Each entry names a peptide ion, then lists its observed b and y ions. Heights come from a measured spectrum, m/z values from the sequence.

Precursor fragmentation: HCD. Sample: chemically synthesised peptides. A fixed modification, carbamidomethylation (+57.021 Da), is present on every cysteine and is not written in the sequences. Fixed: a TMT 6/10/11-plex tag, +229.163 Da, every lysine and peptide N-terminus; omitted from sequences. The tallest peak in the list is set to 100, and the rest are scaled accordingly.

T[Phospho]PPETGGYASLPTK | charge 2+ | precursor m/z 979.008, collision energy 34
• 376.276, 22.0 <y1>
• 411.184, 100.0 <b1>
• 477.323, 3.0 <y2>
• 574.376, 99.0 <y3>
• 687.460, 12.0 <y4>
• 725.393, 1.0 <y12^2>
• 734.332, 2.0 <b4>
• 773.919, 22.0 <y13^2>
• 845.529, 9.0 <y6>
• 949.423, 1.0 <b7>
• 1008.593, 2.0 <y7>
• 1065.614, 3.0 <y8>
• 1122.636, 5.0 <y9>
• 1223.683, 5.0 <y10>
• 1352.726, 2.0 <y11>
• 1449.779, 7.0 <y12>
• 1546.831, 21.0 <y13>

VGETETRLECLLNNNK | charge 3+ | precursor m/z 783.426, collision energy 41
• 329.239, 54.0 <b1>
• 376.276, 77.0 <y1>
• 490.319, 43.0 <y2>
• 501.775, 15.0 <b7^2>
• 515.303, 43.0 <b3>
• 604.362, 32.0 <y3>
• 616.350, 30.0 <b4>
• 622.838, 11.0 <b9^2>
• 702.853, 12.0 <b10^2>
• 718.405, 85.0 <y4>
• 745.393, 100.0 <b5>
• 759.395, 15.0 <b11^2>
• 802.443, 66.0 <y11^2>
• 815.937, 16.0 <b12^2>
• 831.489, 31.0 <y5>
• 846.441, 11.0 <b6>
• 872.959, 13.0 <b13^2>
• 917.488, 11.0 <y13^2>
• 929.980, 13.0 <b14^2>
• 987.002, 11.0 <b15^2>
• 1010.520, 38.0 <y15^2>
• 1104.603, 26.0 <y7>
• 1244.668, 12.0 <b9>
• 1346.730, 17.0 <y9>

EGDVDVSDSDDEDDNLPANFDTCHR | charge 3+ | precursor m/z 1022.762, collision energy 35
• 175.119, 15.0 <y1>
• 312.178, 7.0 <y2>
• 359.213, 9.0 <b1>
• 416.234, 3.0 <b2>
• 472.209, 4.0 <y3>
• 475.201, 3.0 <y7^2>
• 531.261, 29.0 <b3>
• 559.246, 11.0 <y9^2>
• 573.256, 32.0 <y4>
• 630.330, 13.0 <b4>
• 688.283, 12.0 <y5>
• 745.357, 74.0 <b5>
• 835.352, 11.0 <y6>
• 844.425, 42.0 <b6>
• 931.457, 19.0 <b7>
• 949.394, 16.0 <y7>
• 1020.432, 14.0 <y8>
• 1046.484, 27.0 <b8>
• 1117.484, 100.0 <y9>
• 1133.516, 7.0 <b9>
• 1230.568, 7.0 <y10>
• 1248.543, 12.0 <b10>
• 1344.611, 6.0 <y11>
• 1363.570, 13.0 <b11>
• 1492.612, 4.0 <b12>
• 1607.639, 3.0 <b13>
• 1722.666, 5.0 <b14>
• 1836.709, 4.0 <b15>

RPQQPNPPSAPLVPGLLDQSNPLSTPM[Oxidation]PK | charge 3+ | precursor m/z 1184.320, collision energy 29
• 359.212, 9.3 <y4^2>
• 376.276, 4.7 <y1>
• 386.271, 14.0 <b1>
• 473.328, 48.8 <y2>
• 475.772, 4.7 <b6^2>
• 524.298, 7.0 <b7^2>
• 558.320, 16.3 <y8^2>
• 616.341, 7.0 <b9^2>
• 620.364, 2.3 <y3>
• 651.859, 25.6 <b10^2>
• 700.386, 7.0 <b11^2>
• 717.417, 79.1 <y4>
• 739.441, 11.6 <b4>
• 756.928, 58.2 <b12^2>
• 806.462, 100.0 <b13^2>
• 818.464, 23.3 <y5>
• 883.499, 9.3 <b15^2>
• 905.496, 25.6 <y6>
• 940.041, 14.0 <b16^2>
• 950.537, 39.5 <b6>
• 970.522, 32.6 <y16^2>
• 996.583, 11.6 <b17^2>
• 1018.580, 7.0 <y7>
• 1020.056, 2.3 <y17^2>
• 1047.590, 2.3 <b7>
• 1054.097, 25.6 <b18^2>
• 1115.633, 51.2 <y8>
• 1118.126, 11.6 <b19^2>
• 1125.124, 4.7 <y19^2>
• 1161.642, 11.6 <b20^2>
• 1218.663, 37.2 <b21^2>
• 1229.676, 9.3 <y9>
• 1231.674, 4.7 <b9>
• 1267.190, 4.7 <b22^2>
• 1301.212, 9.3 <y23^2>
• 1302.712, 27.9 <b10>
• 1316.708, 9.3 <y10>
• 1323.732, 11.6 <b23^2>
• 1358.233, 4.7 <y24^2>
• 1367.248, 4.7 <b24^2>
• 1444.767, 7.0 <y11>
• 1512.848, 9.3 <b12>
• 1559.794, 7.0 <y12>
• 1611.917, 69.8 <b13>
• 1672.878, 4.7 <y13>
• 1940.036, 11.6 <y16>

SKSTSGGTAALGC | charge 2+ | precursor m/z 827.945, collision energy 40
• 179.048, 26.0 <y1>
• 236.070, 31.0 <y2>
• 317.202, 2.0 <b1>
• 349.154, 4.0 <y3>
• 503.800, 5.0 <b6^2>
• 532.311, 22.0 <b7^2>
• 582.835, 98.0 <b8^2>
• 618.353, 100.0 <b9^2>
• 653.872, 45.0 <b10^2>
• 674.460, 3.0 <b2>
• 710.414, 3.0 <b11^2>
• 738.925, 2.0 <b12^2>
• 761.492, 2.0 <b3>
• 862.540, 2.0 <b4>
• 949.572, 2.0 <b5>
• 1006.593, 2.0 <b6>
• 1063.615, 4.0 <b7>
• 1164.662, 4.0 <b8>
• 1235.700, 5.0 <b9>
• 1306.737, 3.0 <b10>

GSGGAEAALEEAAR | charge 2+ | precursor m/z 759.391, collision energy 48
• 175.119, 100.0 <y1>
• 246.156, 14.0 <y2>
• 287.192, 23.0 <b1>
• 317.193, 39.0 <y3>
• 374.224, 13.0 <b2>
• 380.203, 18.0 <y7^2>
• 415.722, 4.0 <y8^2>
• 431.245, 9.0 <b3>
• 446.236, 26.0 <y4>
• 488.267, 31.0 <b4>
• 559.304, 37.0 <b5>
• 575.278, 5.0 <y5>
• 688.346, 80.0 <b6>
• 759.383, 55.0 <b7>
• 830.437, 49.0 <y8>
• 943.505, 5.0 <b9>
• 959.479, 1.0 <y9>
• 1030.516, 1.0 <y10>
• 1072.547, 3.0 <b10>
• 1087.538, 1.0 <y11>
• 1144.559, 2.0 <y12>
• 1201.590, 1.0 <b11>
• 1231.591, 1.0 <y13>

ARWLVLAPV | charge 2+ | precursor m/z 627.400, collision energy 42
• 215.139, 100.0 <y2>
• 286.176, 5.0 <y3>
• 301.207, 2.0 <b1>
• 378.740, 16.0 <b4^2>
• 428.274, 31.0 <b5^2>
• 457.308, 9.0 <b2>
• 484.816, 26.0 <b6^2>
• 520.334, 9.0 <b7^2>
• 643.388, 3.0 <b3>
• 756.472, 10.0 <b4>
• 855.540, 21.0 <b5>
• 968.624, 15.0 <b6>
• 1039.661, 6.0 <b7>

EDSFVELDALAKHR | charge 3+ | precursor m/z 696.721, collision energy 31
• 175.119, 32.0 <y1>
• 312.178, 5.0 <y2>
• 335.222, 2.0 <y3^2>
• 359.213, 7.0 <b1>
• 370.740, 3.0 <y4^2>
• 427.282, 3.0 <y5^2>
• 462.801, 100.0 <y6^2>
• 474.240, 19.0 <b2>
• 520.314, 3.0 <y7^2>
• 561.272, 6.0 <b3>
• 576.856, 20.0 <y8^2>
• 641.377, 3.0 <y9^2>
• 669.436, 4.0 <y3>
• 690.912, 3.0 <y10^2>
• 708.340, 19.0 <b4>
• 740.473, 9.0 <y4>
• 764.446, 3.0 <y11^2>
• 807.409, 13.0 <b5>
• 807.962, 13.0 <y12^2>
• 853.557, 4.0 <y5>
• 865.475, 8.0 <y13^2>
• 888.993, 10.0 <b12^2>
• 924.594, 5.0 <y6>
• 936.451, 16.0 <b6>
• 957.522, 16.0 <b13^2>
• 1039.621, 5.0 <y7>
• 1049.535, 2.0 <b7>
• 1152.705, 2.0 <y8>
• 1164.562, 16.0 <b8>
• 1235.599, 2.0 <b9>

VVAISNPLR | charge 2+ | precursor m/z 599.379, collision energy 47
• 175.119, 100.0 <y1>
• 288.203, 3.0 <y2>
• 329.239, 65.0 <b1>
• 385.256, 23.0 <y3>
• 428.307, 39.0 <b2>
• 499.344, 57.0 <b3>
• 586.331, 5.0 <y5>
• 612.428, 19.0 <b4>
• 699.460, 14.0 <b5>
• 770.452, 6.0 <y7>
• 813.503, 9.0 <b6>
• 869.520, 10.0 <y8>

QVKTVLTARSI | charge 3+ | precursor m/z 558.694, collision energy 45
• 132.102, 15.0 <y1>
• 219.134, 25.0 <y2>
• 358.229, 84.0 <b1>
• 375.235, 7.0 <y3>
• 407.781, 32.0 <b3^2>
• 446.272, 13.0 <y4>
• 457.297, 28.0 <b2>
• 458.305, 86.0 <b4^2>
• 507.839, 100.0 <b5^2>
• 547.320, 20.0 <y5>
• 564.381, 66.0 <b6^2>
• 609.393, 16.0 <y9^2>
• 614.905, 38.0 <b7^2>
• 650.424, 19.0 <b8^2>
• 658.927, 48.0 <y10^2>
• 660.404, 31.0 <y6>
• 759.472, 93.0 <y7>
• 860.520, 21.0 <y8>